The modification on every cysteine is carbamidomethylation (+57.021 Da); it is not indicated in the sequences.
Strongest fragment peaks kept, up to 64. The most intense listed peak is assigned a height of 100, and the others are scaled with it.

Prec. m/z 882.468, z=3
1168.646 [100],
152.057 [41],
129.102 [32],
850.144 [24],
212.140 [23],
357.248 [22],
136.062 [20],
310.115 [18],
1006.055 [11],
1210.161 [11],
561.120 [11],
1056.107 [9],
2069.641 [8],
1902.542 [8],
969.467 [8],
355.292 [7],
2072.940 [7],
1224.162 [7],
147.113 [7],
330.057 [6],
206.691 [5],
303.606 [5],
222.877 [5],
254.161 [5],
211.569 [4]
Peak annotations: [(129.102, "y(1)-H2O"), (147.113, "y(1)"), (212.140, "b(2)-H3PO4"), (254.161, "internal RP"), (310.115, "b(2)"), (357.248, "y(3)"), (1006.055, "y(19)²⁺"), (1168.646, "y(22)²⁺"), (1210.161, "y(23)-H3PO4²⁺")]
Peptide call: KT(ph)PEVVQSTRPIIEGSISQGTPIK (prob. 60%)
Neutral mass: 2644.382 Da

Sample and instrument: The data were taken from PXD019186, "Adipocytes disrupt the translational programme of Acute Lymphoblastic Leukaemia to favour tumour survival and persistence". The material is from Homo sapiens. Sample conditions: strain: Nalm-6; material: leukaemia cells isolated from co-culture; health: acute lymphoblastic leukaemia; medium: RPMI 1640 with 10% FBS; extract: phosphopeptides (TiO2 enrichment). The peptides come from proteins digested with trypsin. Mass spectrometer used: Q Exactive.